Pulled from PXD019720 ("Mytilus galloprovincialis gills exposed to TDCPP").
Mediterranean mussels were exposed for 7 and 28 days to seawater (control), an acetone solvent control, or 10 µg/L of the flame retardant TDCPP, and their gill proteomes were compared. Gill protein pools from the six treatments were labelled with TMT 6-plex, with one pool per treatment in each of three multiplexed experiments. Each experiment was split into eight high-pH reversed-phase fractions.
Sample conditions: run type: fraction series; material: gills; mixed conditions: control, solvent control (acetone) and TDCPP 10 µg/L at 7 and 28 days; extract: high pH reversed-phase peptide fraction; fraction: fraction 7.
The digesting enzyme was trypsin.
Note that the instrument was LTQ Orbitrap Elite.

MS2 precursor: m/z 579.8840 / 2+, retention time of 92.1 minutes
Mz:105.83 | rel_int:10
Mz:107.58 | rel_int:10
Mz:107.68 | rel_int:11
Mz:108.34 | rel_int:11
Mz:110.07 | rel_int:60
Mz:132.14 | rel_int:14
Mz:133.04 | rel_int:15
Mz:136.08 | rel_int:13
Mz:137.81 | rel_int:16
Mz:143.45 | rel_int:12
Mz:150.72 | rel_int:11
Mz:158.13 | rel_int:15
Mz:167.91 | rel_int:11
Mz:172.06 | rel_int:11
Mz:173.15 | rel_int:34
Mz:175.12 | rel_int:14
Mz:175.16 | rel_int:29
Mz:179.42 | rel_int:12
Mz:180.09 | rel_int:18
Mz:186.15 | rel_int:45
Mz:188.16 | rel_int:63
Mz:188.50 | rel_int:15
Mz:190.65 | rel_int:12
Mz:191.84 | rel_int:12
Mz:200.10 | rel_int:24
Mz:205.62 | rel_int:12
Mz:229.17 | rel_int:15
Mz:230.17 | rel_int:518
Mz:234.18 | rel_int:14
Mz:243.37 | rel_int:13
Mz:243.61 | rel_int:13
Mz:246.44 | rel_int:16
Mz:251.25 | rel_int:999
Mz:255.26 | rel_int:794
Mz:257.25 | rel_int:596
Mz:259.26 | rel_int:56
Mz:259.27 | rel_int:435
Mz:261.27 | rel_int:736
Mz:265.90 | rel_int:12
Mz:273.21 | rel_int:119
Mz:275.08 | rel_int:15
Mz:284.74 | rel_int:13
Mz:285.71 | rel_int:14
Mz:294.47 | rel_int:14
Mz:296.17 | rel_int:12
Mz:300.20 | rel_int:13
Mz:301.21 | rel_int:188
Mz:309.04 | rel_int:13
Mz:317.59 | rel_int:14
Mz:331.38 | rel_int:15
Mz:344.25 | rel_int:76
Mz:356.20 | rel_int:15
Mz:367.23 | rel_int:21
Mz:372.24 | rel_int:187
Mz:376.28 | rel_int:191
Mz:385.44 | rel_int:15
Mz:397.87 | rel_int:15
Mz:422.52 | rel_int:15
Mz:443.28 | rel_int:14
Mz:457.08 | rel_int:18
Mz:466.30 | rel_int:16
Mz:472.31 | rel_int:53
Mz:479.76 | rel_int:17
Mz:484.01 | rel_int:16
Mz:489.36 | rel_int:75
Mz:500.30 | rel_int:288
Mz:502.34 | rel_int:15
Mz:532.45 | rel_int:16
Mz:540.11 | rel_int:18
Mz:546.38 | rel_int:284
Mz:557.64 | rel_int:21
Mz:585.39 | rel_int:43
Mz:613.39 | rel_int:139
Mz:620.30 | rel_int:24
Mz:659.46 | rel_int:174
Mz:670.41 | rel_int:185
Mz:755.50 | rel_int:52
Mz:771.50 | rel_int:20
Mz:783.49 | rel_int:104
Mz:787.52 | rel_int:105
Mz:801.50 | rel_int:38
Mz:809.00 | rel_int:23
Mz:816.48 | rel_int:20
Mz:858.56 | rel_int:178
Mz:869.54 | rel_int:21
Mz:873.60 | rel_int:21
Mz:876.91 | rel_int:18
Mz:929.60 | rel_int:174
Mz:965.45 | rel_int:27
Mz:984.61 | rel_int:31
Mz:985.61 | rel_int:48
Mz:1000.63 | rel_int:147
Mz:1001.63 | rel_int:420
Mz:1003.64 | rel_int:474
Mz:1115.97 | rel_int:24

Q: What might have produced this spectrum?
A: [TMT6plex]-AAQLGLK[TMT6plex] [0.99]

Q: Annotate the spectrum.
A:
230.17 whole tag
273.21 a1
301.21 b1
344.25 a2
372.24 b2
376.28 y1
472.31 a3
489.36 y2
500.30 b3
546.38 y3
585.39 a4
613.39 b4
659.46 y4
670.41 b5
755.50 a6
783.49 b6
787.52 y5
858.56 y6